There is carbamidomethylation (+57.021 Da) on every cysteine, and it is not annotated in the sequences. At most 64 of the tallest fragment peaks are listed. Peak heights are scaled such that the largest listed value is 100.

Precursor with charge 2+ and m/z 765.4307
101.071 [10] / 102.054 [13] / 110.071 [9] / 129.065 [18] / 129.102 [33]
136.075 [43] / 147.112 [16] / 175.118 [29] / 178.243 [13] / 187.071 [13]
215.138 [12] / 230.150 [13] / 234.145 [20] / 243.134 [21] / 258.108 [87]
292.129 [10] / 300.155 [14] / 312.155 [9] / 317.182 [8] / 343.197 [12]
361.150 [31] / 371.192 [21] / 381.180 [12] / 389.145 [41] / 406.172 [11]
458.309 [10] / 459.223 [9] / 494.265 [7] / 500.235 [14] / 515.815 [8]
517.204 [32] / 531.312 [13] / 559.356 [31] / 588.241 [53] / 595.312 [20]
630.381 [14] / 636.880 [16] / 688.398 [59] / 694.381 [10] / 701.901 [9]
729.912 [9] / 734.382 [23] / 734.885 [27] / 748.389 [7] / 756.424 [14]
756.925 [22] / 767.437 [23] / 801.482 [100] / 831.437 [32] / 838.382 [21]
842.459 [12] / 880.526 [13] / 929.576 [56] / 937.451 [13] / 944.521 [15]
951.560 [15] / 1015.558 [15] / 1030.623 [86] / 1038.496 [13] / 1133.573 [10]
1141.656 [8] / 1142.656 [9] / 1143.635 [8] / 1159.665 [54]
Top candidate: AGELETKIETGLLR
How sure: near certain
Precursor mass error: +0.5 ppm
Matched intensity: 54%
Bond coverage: 11 of 13
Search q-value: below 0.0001
Fragment annotation:
101.071 [10] = a2 / 102.054 [13] = imm E / 110.071 [9] = n/a / 129.065 [18] = b2 / 129.102 [33] = n/a
136.075 [43] = n/a / 147.112 [16] = n/a / 175.118 [29] = y1 / 178.243 [13] = n/a / 187.071 [13] = internal GE
215.138 [12] = internal EL-CO / 230.150 [13] = internal TK / 234.145 [20] = n/a / 243.134 [21] = internal EL / 258.108 [87] = b3
292.129 [10] = n/a / 300.155 [14] = internal GEL / 312.155 [9] = n/a / 317.182 [8] = n/a / 343.197 [12] = a4
361.150 [31] = n/a / 371.192 [21] = b4 / 381.180 [12] = n/a / 389.145 [41] = n/a / 406.172 [11] = n/a
458.309 [10] = y4 / 459.223 [9] = n/a / 494.265 [7] = n/a / 500.235 [14] = b5 / 515.815 [8] = y9^2
517.204 [32] = n/a / 531.312 [13] = n/a / 559.356 [31] = y5 / 588.241 [53] = n/a / 595.312 [20] = n/a
630.381 [14] = n/a / 636.880 [16] = y11^2 / 688.398 [59] = y6 / 694.381 [10] = n/a / 701.901 [9] = n/a
729.912 [9] = y13^2 / 734.382 [23] = n/a / 734.885 [27] = n/a / 748.389 [7] = n/a / 756.424 [14] = precursor-H2O^2
756.925 [22] = precursor-H2O^2 M+1 / 767.437 [23] = n/a / 801.482 [100] = y7 / 831.437 [32] = n/a / 838.382 [21] = n/a
842.459 [12] = b8 / 880.526 [13] = n/a / 929.576 [56] = y8 / 937.451 [13] = n/a / 944.521 [15] = n/a
951.560 [15] = n/a / 1015.558 [15] = n/a / 1030.623 [86] = y9 / 1038.496 [13] = n/a / 1133.573 [10] = n/a
1141.656 [8] = y10-H2O / 1142.656 [9] = y10-H2O M+1 / 1143.635 [8] = n/a / 1159.665 [54] = y10

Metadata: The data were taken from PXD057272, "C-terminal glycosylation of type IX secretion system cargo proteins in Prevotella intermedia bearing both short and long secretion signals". The sample is from Prevotella intermedia ATCC 25611 = DSM 20706. Protein cleavage by trypsin. For these measurements the instrument was Orbitrap Fusion Lumos.